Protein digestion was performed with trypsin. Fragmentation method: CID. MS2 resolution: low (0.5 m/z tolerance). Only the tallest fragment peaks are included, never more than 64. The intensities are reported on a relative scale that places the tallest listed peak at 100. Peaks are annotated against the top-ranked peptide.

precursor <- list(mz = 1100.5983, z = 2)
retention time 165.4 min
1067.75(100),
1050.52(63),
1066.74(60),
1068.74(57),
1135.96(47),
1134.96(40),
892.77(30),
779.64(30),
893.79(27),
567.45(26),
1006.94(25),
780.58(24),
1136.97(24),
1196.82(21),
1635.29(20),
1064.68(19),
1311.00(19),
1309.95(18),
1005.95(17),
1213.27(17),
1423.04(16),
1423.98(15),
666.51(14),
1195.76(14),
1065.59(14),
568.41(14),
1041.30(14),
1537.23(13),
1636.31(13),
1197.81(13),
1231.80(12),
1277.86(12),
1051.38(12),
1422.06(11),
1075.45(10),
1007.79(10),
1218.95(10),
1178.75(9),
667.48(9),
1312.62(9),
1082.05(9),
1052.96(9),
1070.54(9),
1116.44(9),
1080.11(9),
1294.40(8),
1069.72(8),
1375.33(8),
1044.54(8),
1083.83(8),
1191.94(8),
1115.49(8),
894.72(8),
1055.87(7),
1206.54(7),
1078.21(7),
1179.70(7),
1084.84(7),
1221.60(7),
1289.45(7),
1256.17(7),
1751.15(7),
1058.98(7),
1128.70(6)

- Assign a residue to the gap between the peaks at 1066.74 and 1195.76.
  Gap: 129.02 | Match: glutamate (E) | Residue mass: 129.04

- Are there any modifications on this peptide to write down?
  Reportable modification: yes; a TMTpro tag on the N-terminus.

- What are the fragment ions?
  1066.74 (y8); 1195.76 (y9 +E); 1422.06 (y11 +LL); 567.45 (b2 +(tmtpro)-FD); 666.51 (b3 +V); 779.64 (b4 +I); 892.77 (b5 +L); 1005.95 (b6 +L); 1134.96 (b7 +E); 1231.80 (b8 +P); 1178.75 (y9-NH3); 1311.00 (b9-H2O); 1179.70 (y9-NH3 13C)

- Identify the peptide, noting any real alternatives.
  1. (tmtpro)-FDVILLEPPLEEYYR	0.99

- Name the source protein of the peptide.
  N(6)-adenosine-methyltransferase non-catalytic subunit METTL14 (METTL14, Q9HCE5), residues 186 to 200.

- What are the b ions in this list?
  b2, b3, b4, b5, b6, b7 and b8.

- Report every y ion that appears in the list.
  y8, y9 and y11.